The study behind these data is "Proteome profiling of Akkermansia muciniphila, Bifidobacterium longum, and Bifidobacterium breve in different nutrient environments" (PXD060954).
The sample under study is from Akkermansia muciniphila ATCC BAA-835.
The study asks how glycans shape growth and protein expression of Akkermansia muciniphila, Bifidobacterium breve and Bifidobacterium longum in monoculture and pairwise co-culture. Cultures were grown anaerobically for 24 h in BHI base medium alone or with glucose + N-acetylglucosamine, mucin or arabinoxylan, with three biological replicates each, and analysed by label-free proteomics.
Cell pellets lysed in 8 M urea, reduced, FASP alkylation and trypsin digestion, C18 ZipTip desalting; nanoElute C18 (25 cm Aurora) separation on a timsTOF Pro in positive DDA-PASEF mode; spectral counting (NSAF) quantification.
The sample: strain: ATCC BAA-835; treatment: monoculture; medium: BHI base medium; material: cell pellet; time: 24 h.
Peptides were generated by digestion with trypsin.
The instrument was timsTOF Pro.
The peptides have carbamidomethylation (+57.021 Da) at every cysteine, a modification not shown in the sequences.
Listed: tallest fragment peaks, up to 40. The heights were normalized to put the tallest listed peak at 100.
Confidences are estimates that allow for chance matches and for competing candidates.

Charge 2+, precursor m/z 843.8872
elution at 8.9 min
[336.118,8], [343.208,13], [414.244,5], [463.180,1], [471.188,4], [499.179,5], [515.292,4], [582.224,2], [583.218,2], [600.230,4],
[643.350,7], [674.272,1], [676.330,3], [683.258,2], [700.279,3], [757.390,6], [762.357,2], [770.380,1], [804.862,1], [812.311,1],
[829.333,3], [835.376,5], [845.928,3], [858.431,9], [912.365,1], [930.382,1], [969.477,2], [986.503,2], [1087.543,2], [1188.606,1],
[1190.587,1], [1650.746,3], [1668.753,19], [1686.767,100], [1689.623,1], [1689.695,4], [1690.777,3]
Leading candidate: YGDYTTQTNQTAPAR
Confidence in the match: firm
Not ruled out: none in contention
Modifications: none
Elemental formula: C71H107N21O27
Mass error: -2.8 ppm
Share of listed intensity explained: 81%
Backbone bonds with an ion: 11 of 14
Source protein: Glycoside hydrolase family 16 (Amuc_2108, B2UPN9)
Protein's organism: Akkermansia muciniphila
Precursor neutral mass: 1685.760 Da
Annotation: 1686.767 p | 343.208 y3 | 858.431 y8 | 336.118 b3 | 643.350 y6 | 757.390 y7 | 835.376 p-NH3^2+ | 414.244 y4 | 499.179 b4 | 515.292 y5 | 600.230 b5 | 471.188 a4 | 829.333 b7 | 676.330 y12^2+ | 986.503 y9 | 683.258 b6-H2O | 582.224 b5-H2O | 969.477 y9-NH3 | 1087.543 y10 | 762.357 y14^2+ | 912.365 b8-H2O | 930.382 b8 | 1188.606 y11 | 812.311 b7-NH3